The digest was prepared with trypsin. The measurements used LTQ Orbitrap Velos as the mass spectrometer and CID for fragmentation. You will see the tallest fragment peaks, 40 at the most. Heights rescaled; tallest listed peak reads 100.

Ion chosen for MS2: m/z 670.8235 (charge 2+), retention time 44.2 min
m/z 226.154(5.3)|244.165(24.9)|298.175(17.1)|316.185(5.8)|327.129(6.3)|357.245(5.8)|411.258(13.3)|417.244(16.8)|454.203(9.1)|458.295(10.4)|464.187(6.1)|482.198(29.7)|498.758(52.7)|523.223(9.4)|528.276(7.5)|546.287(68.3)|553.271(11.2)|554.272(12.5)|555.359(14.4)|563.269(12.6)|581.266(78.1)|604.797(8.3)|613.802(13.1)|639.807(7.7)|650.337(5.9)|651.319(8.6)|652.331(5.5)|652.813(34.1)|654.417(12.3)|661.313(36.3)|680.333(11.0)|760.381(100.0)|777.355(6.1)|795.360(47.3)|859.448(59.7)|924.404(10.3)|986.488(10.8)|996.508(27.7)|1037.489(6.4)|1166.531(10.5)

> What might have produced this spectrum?
GGTEHVVDEIER
Confidence: firm, 99%

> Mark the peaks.
760.381 is y6; 581.266 is b6; 546.287 is y4; 859.448 is y7; 498.758 is y8++; 795.360 is b8; 661.313 is y5; 482.198 is b5; 996.508 is y8; 417.244 is y3; 613.802 is y10++; 554.272 is y9-H2O++; 553.271 is a6; 680.333 is b7; 1166.531 is b11; 924.404 is b9; 454.203 is a5; 604.797 is y10-H2O++; 528.276 is y4-H2O; 1037.489 is b10; 327.129 is b4-H2O; 464.187 is b5-H2O; 777.355 is b8-H2O

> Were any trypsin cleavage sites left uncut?
Zero.

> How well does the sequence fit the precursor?
The error is -3.3 ppm relative to the theoretical m/z of 670.8257.

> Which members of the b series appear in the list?
b5, b6, b7, b8, b9, b10 and b11.